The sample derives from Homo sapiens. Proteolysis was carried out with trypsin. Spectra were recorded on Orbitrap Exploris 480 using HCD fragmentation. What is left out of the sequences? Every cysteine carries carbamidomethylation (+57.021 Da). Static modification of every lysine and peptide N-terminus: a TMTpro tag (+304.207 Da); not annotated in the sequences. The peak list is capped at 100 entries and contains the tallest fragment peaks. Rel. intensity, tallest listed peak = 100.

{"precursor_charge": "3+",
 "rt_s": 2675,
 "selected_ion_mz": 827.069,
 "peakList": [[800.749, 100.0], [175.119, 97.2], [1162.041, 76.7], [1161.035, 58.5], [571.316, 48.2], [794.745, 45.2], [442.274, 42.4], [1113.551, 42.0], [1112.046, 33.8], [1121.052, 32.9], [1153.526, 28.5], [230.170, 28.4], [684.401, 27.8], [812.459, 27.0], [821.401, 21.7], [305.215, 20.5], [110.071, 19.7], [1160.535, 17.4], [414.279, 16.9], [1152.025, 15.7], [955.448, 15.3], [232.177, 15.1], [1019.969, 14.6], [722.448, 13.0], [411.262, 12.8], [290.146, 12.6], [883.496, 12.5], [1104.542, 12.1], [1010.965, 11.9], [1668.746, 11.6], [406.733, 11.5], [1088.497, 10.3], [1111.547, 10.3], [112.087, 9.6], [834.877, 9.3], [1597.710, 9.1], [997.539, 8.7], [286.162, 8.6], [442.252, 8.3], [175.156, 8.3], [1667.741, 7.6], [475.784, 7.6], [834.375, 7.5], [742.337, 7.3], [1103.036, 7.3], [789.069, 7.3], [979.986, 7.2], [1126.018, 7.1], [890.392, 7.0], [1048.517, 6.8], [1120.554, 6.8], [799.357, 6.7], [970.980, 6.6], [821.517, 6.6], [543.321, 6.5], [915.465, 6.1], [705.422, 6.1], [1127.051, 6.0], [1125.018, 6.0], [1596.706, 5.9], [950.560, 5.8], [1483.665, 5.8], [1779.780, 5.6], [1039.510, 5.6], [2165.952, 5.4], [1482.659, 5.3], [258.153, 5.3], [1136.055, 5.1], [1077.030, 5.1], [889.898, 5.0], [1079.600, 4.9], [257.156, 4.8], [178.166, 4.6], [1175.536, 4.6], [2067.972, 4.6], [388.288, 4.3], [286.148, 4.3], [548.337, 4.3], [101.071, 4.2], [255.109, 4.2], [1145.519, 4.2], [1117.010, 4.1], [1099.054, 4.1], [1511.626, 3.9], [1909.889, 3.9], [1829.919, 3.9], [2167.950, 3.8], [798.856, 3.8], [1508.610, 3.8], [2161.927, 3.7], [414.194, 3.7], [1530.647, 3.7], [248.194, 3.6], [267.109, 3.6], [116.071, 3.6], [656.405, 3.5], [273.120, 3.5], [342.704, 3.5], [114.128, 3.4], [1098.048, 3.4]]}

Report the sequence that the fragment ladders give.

For precursor m/z 827.069 and charge 3+: neutral mass 2478.185 Da.

y ladder, starting at 19.018 for water plus a proton, read from the C-terminus:
y1 175.119: +156.101 = R
y2 290.146: +115.027 = D
y3 722.448: +432.302 = K(+304.21)
y4 821.517: +99.069 = V
y5 950.560: +129.043 = E
y6 1079.600: +129.040 = E
y(n) 1482.659: +403.059 = a gap that this step does not resolve
y(n) 1596.706: +114.047 = N
y(n) 1667.741: +71.035 = A
Delta mass, final y ion to intact peptide (MH+): 811.45 = a gap that this step does not resolve

b ions, from the N-terminus, starting at a proton (1.007):
b1 442.274: +441.267 = H with the terminal +304.21
b2 571.316: +129.042 = E
b3 684.401: +113.085 = L/I
b4 812.459: +128.058 = Q
b5 883.496: +71.037 = A
b6 997.539: +114.043 = N

Combined: HELQAN<gap 403.059>EEVKDR. These steps give only the mass of each gap. L is written for L/I.

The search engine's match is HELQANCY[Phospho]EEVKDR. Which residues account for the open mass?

403.059 = C[Carbamidomethyl]Y[Phospho] (calculated 403.060)
Calculated mass 2478.186 Da; observed 2478.185 Da.

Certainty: 99%
Peak annotations: imm Q (101.071), imm H (110.071), imm R-NH3 (112.087), y1 (175.119), y2-NH3 (273.120), b2²⁺ (286.162), y2 (290.146), cleaved tag (305.215), b3²⁺ (342.704), b4²⁺ (406.733), y4²⁺ (411.262), a1 (414.279), b5²⁺ (442.252), b1 (442.274), y5²⁺ (475.784), a2 (543.321), b2 (571.316), a3 (656.405), b3 (684.401), y3-NH3 (705.422), y3 (722.448), y9²⁺ (798.856), y9²⁺ isotope (799.357), b4 (812.459), precursor-NH3³⁺ (821.401), y4 (821.517), y10²⁺ (834.375), y10²⁺ isotope (834.877), b5 (883.496), y11-NH3²⁺ (889.898), y11-NH3²⁺ isotope (890.392), y5 (950.560), b6 (997.539), y6 (1079.600), y8 (1482.659), y8 isotope (1483.665), b9-H2O (1511.626), y9 (1596.706), y9 isotope (1597.710), y10 (1667.741), y10 isotope (1668.746)